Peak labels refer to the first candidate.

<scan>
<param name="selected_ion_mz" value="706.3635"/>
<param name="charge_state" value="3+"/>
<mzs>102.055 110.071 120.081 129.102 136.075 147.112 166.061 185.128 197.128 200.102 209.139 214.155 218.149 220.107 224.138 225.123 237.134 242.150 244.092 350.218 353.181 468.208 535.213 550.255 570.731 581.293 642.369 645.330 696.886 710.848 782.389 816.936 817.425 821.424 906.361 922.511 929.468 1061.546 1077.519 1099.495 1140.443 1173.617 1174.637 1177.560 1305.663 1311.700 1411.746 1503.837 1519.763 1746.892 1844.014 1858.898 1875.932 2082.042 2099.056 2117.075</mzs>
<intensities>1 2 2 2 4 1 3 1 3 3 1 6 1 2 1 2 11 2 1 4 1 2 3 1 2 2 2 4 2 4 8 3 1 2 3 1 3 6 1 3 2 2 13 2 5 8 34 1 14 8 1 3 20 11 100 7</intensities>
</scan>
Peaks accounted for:
y5: 645.330
y6: 782.389
y10: 1305.663
y11++: 710.848
y12: 1519.763
y14: 1746.892
y15: 1875.932
b2: 242.150
y15-NH3: 1858.898
b2-H2O: 224.138
b2-NH3: 225.123
b3-H2O: 353.181
b4-NH3: 468.208
b5-NH3: 581.293
a2: 214.155
parent: 2117.075
imm. E: 102.055
imm. H: 110.071
imm. F: 120.081
Leading candidate: QIENIVDKTFFHQENVR [0.99]
Formula: C94H145N27O29
Theoretical neutral mass: 2116.0702 Da
Mass error: -0.7 ppm
Explained intensity: 28%
From protein: Large subunit GTPase 1 homolog (LSG1, Q9H089)
Protein positions: 587-603
Measured neutral mass: 2116.069 Da
Residues the ladder does not order: Q1-I2, N4-I5, K8-F11, Q13-R17

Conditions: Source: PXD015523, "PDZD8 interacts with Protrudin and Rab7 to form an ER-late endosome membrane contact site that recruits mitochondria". The material is from Homo sapiens. Proteolysis was carried out with trypsin. Instrument | Q Exactive Plus. Charge deconvolution was applied to those fragments whose charge was readable.